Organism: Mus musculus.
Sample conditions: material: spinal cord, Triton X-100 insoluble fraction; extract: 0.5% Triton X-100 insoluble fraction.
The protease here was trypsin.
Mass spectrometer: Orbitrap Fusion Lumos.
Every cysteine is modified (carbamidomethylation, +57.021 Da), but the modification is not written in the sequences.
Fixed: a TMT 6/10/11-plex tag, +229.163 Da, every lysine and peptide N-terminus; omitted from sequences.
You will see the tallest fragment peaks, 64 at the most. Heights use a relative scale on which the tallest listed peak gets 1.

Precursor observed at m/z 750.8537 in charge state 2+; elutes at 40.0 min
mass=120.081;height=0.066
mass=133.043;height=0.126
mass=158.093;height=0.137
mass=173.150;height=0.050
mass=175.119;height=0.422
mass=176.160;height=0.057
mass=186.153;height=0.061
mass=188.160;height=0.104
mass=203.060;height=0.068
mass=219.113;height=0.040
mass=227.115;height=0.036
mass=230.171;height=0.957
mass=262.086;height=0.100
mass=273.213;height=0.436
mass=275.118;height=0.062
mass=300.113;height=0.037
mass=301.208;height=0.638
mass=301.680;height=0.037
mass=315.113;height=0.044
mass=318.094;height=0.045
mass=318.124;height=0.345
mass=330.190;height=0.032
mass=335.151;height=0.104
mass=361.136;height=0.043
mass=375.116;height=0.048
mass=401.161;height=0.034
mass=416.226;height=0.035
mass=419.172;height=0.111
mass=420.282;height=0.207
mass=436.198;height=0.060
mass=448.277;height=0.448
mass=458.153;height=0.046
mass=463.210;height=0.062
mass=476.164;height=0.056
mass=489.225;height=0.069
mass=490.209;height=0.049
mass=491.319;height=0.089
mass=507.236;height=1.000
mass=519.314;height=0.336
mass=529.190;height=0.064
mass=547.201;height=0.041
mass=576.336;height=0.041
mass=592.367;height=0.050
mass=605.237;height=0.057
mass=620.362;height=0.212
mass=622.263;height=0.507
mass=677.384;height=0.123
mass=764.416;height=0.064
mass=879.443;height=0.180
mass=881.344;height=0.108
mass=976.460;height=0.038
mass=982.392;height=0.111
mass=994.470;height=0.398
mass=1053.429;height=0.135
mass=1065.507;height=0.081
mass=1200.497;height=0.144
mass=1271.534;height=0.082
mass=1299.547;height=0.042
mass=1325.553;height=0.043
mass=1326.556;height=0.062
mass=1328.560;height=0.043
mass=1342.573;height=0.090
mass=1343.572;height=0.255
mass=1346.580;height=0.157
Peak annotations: y(1) 175.119, y(2) 335.151, y(3) 436.198, y(4) 507.236, y(5) 622.263, y(8) 881.344, y(9) 982.392, y(10) 1053.429, y(11) 1200.497, b(1) 301.208, b(2) 448.277, b(3) 519.314, b(4) 620.362, b(5) 677.384, b(6) 764.416, b(7) 879.443, b(8) 994.470, b(9) 1065.507, y(1)-17 158.093, y(2)-17 318.124, y(3)-17 419.172, y(4)-18 489.225, y(4)-17 490.209, y(5)-17 605.237, b(8)-18 976.460, a(1) 273.213, a(2) 420.282, a(3) 491.319, a(4) 592.367, int FA 219.113, int TC 262.086, int SDD 318.094, int TGSD 361.136, int GSDD 375.116, immonium F 120.081, immonium C(cam) 133.043, intact tag 230.171
Proposed sequence: AFATGSDDATCR, secure, 99%
Modified residues: only the fixed ones
Matched intensity: 82%
Backbone bonds with an ion: 11 of 11
Cleavage: one end was not made by the enzyme